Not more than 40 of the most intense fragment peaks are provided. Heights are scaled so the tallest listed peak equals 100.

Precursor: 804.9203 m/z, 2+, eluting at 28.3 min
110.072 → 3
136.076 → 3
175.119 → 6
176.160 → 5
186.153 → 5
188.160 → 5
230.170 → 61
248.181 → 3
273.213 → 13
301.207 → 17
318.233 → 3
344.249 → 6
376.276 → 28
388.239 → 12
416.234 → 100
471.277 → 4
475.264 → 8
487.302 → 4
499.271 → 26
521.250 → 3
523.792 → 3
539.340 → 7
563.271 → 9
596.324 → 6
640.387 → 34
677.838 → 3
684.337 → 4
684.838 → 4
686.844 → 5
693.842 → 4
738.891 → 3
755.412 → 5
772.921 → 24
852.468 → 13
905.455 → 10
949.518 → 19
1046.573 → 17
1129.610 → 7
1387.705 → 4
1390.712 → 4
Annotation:
376.276 y(1) +K[+229.1629]
539.340 y(2) +Y
640.387 y(3) +T
755.412 y(4) +D
852.468 y(5) +P
949.518 y(6) +P
475.264 y(6)^2
1046.573 y(7) +P
523.792 y(7)^2
301.207 b(1) +[+229.1629]-A
416.234 b(2) +D
563.271 b(3) +M[+15.9949]
1129.610 y(8)-CH4SO
499.271 b(3)-CH4SO
596.324 b(4)-CH4SO
905.455 b(7)-CH4SO
273.213 a(1)
388.239 a(2)
772.921 precursor-CH4SO^2
136.076 imm. Y
230.170 cleaved tag
Proposed peptide: [+229.1629]-ADM[+15.9949]PPPDTYK[+229.1629] [high]
Calculated monoisotopic mass: 1607.8271 Da | Mass error: -0.6 ppm | Explained intensity: 85% | Bonds covered: 9 of 9 | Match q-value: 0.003 | From protein: Titin (Ttn, A2ASS6) | Position in protein: 885-894 | Protein's organism: Mus musculus | Neutral mass: 1607.826 Da | Termini: one end was not made by the enzyme | Residues the ladder does not order: none

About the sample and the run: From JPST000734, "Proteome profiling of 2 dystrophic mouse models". Derived from Mus musculus. Conditions of this sample: strain: C57BL/6 background; material: tibialis anterior muscle; health: mixed: healthy and Duchenne muscular dystrophy models; time: 80 weeks of age; multiplexed genotypes: wild type, mdx, mdx52 (3 mice each); fraction: IEF fraction 25. Cleavage enzyme: trypsin. Instrument = Q Exactive; fragmentation = HCD.